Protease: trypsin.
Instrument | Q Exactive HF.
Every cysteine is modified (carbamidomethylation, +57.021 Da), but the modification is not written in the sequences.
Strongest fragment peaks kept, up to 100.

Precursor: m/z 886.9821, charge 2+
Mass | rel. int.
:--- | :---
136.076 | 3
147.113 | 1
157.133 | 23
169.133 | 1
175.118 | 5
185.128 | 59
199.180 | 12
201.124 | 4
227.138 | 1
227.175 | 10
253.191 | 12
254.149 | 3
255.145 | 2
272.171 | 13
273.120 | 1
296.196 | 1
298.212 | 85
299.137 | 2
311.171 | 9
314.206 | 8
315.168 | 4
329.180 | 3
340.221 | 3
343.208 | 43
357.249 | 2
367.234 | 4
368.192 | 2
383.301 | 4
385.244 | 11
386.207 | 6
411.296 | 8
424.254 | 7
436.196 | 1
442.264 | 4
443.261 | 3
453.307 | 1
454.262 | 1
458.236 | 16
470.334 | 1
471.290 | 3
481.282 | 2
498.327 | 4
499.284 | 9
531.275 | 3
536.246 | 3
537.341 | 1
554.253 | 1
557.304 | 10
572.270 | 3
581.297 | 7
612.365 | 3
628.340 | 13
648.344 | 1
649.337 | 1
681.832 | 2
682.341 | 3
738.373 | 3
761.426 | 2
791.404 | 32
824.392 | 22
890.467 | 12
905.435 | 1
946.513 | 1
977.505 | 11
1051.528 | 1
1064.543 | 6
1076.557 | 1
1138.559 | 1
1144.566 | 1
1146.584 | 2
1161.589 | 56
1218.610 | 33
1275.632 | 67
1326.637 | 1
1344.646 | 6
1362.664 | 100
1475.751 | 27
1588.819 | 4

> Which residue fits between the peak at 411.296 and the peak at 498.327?
The spacing of 87.031 matches serine (S), whose residue mass is 87.032.

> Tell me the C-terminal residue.
Arginine (R).

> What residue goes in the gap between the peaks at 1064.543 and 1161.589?
Subtraction gives 97.046, which matches the residue mass of proline (P) (97.053).

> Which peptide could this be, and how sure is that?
{"AIIISGGPSSVYAVDAPR": "99%"}

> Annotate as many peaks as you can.
immonium Y at 136.076 | a2+ at 157.133 | y1+ at 175.118 | b2+ at 185.128 | int. II-CO at 199.180 | int. IS at 201.124 | int. II at 227.175 | y2-NH3+ at 255.145 | y2+ at 272.171 | int. IIS-H2O at 296.196 | b3+ at 298.212 | int. SGGP at 299.137 | int. IIS at 314.206 | int. ISGG at 315.168 | y3+ at 343.208 | a4+ at 383.301 | b4+ at 411.296 | y4+ at 458.236 | a5+ at 470.334 | b5+ at 498.327 | b6-H2O+ at 537.341 | y5+ at 557.304 | y11++ at 581.297 | b7+ at 612.365 | y6+ at 628.340 | y14++ at 681.832 | y15++ at 738.373 | y7+ at 791.404 | y8+ at 890.467 | y9+ at 977.505 | y10+ at 1064.543 | y11-NH3+ at 1144.566 | y11+ at 1161.589 | y12+ at 1218.610 | y13+ at 1275.632 | y14-H2O+ at 1344.646 | y14+ at 1362.664 | y15+ at 1475.751 | y16+ at 1588.819
Probable co-eluting peptide: GSGKIPAFNM[+15.9949]SYNQAENALLVCTR/3 at m/z 886.43, with y3+ at 436.196 | b5+ at 443.261 | y5+ at 648.344 | y8+ at 946.513 | y10+ at 1146.584